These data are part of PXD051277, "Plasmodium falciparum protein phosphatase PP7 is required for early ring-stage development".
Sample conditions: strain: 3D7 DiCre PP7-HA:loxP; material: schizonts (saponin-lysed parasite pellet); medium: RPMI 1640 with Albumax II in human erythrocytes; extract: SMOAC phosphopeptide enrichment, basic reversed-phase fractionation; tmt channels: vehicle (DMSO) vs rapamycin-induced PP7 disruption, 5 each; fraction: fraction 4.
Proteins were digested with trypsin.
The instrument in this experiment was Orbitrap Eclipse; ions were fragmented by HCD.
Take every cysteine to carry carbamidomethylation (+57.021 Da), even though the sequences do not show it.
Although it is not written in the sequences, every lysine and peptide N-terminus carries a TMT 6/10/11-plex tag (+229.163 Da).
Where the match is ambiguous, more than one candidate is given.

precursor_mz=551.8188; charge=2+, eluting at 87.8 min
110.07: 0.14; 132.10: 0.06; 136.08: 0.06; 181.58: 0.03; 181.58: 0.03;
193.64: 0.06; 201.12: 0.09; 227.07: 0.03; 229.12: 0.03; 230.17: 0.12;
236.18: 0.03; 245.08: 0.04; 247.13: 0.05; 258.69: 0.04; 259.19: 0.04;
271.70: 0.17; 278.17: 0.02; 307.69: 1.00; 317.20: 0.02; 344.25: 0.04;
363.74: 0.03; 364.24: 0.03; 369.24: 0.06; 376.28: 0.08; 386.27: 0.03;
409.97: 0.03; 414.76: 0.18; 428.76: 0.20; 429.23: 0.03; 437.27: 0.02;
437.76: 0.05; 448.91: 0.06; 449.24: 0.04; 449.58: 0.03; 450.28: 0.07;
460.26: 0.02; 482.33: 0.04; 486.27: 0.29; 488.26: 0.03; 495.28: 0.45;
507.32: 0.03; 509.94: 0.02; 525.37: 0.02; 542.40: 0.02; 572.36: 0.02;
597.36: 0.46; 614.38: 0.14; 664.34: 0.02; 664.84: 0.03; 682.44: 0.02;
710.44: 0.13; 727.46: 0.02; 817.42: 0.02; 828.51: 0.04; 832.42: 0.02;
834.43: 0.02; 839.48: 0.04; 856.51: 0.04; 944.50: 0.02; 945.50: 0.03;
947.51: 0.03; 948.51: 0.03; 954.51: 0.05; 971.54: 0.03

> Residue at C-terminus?
Leucine or isoleucine (L/I).

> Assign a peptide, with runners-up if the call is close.
RLDIEDI
P(correct): 99%

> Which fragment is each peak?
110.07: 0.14 ?; 132.10: 0.06 y1; 136.08: 0.06 ?; 181.58: 0.03 ?; 181.58: 0.03 ?;
193.64: 0.06 ?; 201.12: 0.09 ?; 227.07: 0.03 ?; 229.12: 0.03 y2-18; 230.17: 0.12 tag ion;
236.18: 0.03 ?; 245.08: 0.04 ?; 247.13: 0.05 y2; 258.69: 0.04 ?; 259.19: 0.04 ?;
271.70: 0.17 ?; 278.17: 0.02 ?; 307.69: 1.00 ?; 317.20: 0.02 ?; 344.25: 0.04 ?;
363.74: 0.03 ?; 364.24: 0.03 b4^2; 369.24: 0.06 ?; 376.28: 0.08 ?; 386.27: 0.03 b1;
409.97: 0.03 ?; 414.76: 0.18 ?; 428.76: 0.20 b5^2; 429.23: 0.03 ?; 437.27: 0.02 ?;
437.76: 0.05 ?; 448.91: 0.06 ?; 449.24: 0.04 ?; 449.58: 0.03 ?; 450.28: 0.07 ?;
460.26: 0.02 ?; 482.33: 0.04 b2-17; 486.27: 0.29 b6^2; 488.26: 0.03 ?; 495.28: 0.45 ?;
507.32: 0.03 ?; 509.94: 0.02 ?; 525.37: 0.02 ?; 542.40: 0.02 ?; 572.36: 0.02 ?;
597.36: 0.46 b3-17; 614.38: 0.14 b3; 664.34: 0.02 ?; 664.84: 0.03 ?; 682.44: 0.02 ?;
710.44: 0.13 b4-17; 727.46: 0.02 b4; 817.42: 0.02 ?; 828.51: 0.04 a5; 832.42: 0.02 ?;
834.43: 0.02 ?; 839.48: 0.04 b5-17; 856.51: 0.04 b5; 944.50: 0.02 ?; 945.50: 0.03 ?;
947.51: 0.03 ?; 948.51: 0.03 ?; 954.51: 0.05 b6-17; 971.54: 0.03 b6